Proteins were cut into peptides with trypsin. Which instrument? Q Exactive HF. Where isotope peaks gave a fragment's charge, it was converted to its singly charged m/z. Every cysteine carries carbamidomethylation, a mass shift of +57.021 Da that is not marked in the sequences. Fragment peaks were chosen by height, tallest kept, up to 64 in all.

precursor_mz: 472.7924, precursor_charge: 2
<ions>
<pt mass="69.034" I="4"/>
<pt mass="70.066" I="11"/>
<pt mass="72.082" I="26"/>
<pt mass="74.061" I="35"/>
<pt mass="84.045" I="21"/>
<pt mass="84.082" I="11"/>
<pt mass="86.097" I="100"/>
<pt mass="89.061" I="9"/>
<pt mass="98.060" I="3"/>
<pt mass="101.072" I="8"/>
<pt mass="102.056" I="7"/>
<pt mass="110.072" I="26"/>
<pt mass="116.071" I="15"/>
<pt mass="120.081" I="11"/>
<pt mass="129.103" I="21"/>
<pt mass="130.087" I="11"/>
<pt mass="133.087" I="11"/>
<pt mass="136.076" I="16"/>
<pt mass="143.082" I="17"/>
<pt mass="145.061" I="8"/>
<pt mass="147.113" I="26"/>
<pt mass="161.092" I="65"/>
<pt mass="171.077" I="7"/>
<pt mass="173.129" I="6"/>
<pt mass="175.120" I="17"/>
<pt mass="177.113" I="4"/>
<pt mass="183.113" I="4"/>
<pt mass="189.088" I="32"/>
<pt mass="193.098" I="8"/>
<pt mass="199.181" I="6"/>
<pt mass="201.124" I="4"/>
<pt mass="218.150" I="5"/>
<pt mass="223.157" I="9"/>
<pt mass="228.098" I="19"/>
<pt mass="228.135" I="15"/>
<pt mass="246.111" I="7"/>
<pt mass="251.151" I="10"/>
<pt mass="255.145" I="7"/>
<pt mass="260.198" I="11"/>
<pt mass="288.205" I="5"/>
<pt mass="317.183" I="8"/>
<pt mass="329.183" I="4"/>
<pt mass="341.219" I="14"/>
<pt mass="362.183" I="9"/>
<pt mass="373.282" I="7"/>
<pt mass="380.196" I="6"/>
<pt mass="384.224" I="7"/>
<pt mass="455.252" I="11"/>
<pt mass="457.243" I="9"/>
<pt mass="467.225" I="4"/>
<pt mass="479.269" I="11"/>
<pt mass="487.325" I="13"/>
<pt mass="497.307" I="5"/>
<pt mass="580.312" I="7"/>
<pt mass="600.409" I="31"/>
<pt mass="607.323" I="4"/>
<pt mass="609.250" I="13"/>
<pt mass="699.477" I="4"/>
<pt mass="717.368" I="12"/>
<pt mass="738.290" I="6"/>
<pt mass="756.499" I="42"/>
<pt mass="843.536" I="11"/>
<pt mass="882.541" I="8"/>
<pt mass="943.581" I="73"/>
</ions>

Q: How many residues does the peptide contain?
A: Number of residues: 9.

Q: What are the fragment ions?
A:
147.113,y1 +K
260.198,y2 +L
373.282,y3 +L
487.325,y4 +N
600.409,y5 +L
699.477,y6 +V
756.499,y7 +G
843.536,y8 +S
189.088,b2 +TS
246.111,b3 +G
129.103,y1-H2O
130.087,y1-NH3
171.077,b2-H2O
228.098,b3-H2O
74.061,a1
161.092,a2
145.061,int(SG)
228.135,int(LN)
341.219,int(LNL)
384.224,int(GVLN)
72.082,immonium V
84.082,immonium K-NH3
86.097,immonium L/I

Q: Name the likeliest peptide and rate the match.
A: TSGVLNLLK
Assignment confidence: very strong, 99%
Other contenders: none